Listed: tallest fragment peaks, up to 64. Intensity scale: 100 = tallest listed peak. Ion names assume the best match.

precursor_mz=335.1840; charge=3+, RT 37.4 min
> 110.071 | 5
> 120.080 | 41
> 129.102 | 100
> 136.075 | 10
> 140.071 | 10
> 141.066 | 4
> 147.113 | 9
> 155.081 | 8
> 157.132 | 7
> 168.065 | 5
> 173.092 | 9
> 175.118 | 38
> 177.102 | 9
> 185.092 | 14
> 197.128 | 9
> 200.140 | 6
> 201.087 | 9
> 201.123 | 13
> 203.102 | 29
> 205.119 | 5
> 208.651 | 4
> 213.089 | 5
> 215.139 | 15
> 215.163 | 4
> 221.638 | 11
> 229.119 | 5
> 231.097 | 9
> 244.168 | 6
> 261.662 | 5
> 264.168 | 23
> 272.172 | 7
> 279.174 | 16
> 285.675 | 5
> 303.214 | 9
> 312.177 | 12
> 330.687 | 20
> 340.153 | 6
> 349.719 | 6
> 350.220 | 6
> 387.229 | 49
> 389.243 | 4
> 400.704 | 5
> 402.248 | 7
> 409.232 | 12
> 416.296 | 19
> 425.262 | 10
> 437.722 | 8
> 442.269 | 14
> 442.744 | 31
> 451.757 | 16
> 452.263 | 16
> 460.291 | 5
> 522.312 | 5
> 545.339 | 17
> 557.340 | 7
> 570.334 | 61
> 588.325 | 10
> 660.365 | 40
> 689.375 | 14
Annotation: {"175.118": "y(1)", "200.140": "y(3)-17(2+)", "203.102": "a(2)", "208.651": "y(3)(2+)", "213.089": "b(2)-18", "231.097": "b(2)", "264.168": "y(4)-18(2+)", "303.214": "y(2)", "330.687": "y(5)(2+)", "387.229": "y(6)(2+)", "416.296": "y(3)", "442.744": "y(7)-18(2+)", "545.339": "y(4)", "660.365": "y(5)"}
Candidate: TELDELKR (0.99)
Modified residues: none
Precursor mass error: -4.4 ppm
Intensity explained: 35%
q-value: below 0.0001
Residues the ladder does not order: T1-E2

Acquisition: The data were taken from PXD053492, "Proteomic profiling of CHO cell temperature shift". The sample material stems from Cricetulus griseus. The sample: strain: CHO-K1 (monoclonal antibody producing); material: cells; medium: SFM-II; treatment: temperature shift to 31 °C. Digestion enzyme: trypsin. Instrument used: Orbitrap Eclipse. Fragmentation used: HCD.